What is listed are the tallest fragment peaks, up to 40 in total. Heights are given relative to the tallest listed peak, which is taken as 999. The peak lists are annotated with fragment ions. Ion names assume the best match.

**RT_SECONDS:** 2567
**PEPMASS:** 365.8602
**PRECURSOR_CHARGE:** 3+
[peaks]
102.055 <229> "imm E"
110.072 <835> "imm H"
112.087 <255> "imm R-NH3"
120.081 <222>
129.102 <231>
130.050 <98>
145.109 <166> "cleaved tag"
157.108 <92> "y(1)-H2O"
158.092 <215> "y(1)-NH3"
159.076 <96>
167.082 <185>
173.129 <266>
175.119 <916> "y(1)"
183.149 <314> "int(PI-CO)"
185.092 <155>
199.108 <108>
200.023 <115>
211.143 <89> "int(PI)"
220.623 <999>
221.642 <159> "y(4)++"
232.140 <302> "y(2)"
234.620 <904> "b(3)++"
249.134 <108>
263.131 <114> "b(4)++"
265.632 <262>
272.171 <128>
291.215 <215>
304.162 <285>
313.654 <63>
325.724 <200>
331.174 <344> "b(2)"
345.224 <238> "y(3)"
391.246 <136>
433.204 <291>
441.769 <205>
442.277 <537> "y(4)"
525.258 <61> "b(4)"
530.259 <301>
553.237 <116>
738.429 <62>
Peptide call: (itraq4)-ADHGEPIGR (prob. 99%)
PTMs: an iTRAQ 4-plex tag on the N-terminus; Elemental formula: C43[13C]3H74N15[15N]O15; Bonds covered: 7 of 8; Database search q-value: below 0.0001; From protein: Heat shock protein HSP 90-beta (Hsp90ab1, P11499); Protein's organism: Mus musculus; Order not shown by the fragments: A1-D2

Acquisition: The sample was prepared from Mus musculus. Experimental condition: material: primary astrocytes; extract: singly phosphorylated peptides; fraction: 2. enzyme=trypsin. The instrument in this experiment was Q Exactive.